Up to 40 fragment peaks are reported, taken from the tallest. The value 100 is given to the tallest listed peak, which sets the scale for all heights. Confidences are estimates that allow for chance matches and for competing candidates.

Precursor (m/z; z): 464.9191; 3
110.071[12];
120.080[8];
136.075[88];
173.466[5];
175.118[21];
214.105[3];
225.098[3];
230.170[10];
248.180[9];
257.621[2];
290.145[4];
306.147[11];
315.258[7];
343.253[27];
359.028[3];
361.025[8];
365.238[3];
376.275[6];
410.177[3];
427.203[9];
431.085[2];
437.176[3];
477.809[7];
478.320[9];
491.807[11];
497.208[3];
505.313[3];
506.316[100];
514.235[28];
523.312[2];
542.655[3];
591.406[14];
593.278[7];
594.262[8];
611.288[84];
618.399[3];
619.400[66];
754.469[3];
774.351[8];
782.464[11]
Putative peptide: (tmt)-IYIYPSHDR 99%
Explained intensity: 88%; Bond coverage: 8 of 8; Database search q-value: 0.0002; Protein: Xylosidase-like protein (CTHT_0011440, G0S0W1); Residues: 22-30
Peaks accounted for: 506.316 = b2, 136.075 = imm. Y, 611.288 = y5, 619.400 = b3, 514.235 = y4, 343.253 = b1, 175.118 = y1, 591.406 = a3, 110.071 = imm. H, 306.147 = y5(2+), 782.464 = b4, 230.170 = cleaved tag, 427.203 = y3, 478.320 = a2, 774.351 = y6, 594.262 = y5-NH3, 593.278 = y5-H2O, 315.258 = a1, 290.145 = y2, 225.098 = internal SH, 410.177 = y3-NH3, 214.105 = y3(2+), 497.208 = y4-NH3, 437.176 = internal PSHD, 754.469 = a4, 257.621 = y4(2+)

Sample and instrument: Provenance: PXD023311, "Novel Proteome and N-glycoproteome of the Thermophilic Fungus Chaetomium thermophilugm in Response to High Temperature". In terms of species, the sample is from Thermochaetoides thermophila. Recorded for this sample: strain: CGMCC 3.17990; material: mycelium; medium: CCM medium; time: 3 days growth; temperature: 30, 50 and 55 °C mixed in one TMT set; fraction: 14. The digestion used trypsin. The spectra come from Q Exactive Plus, and fragmentation was by HCD.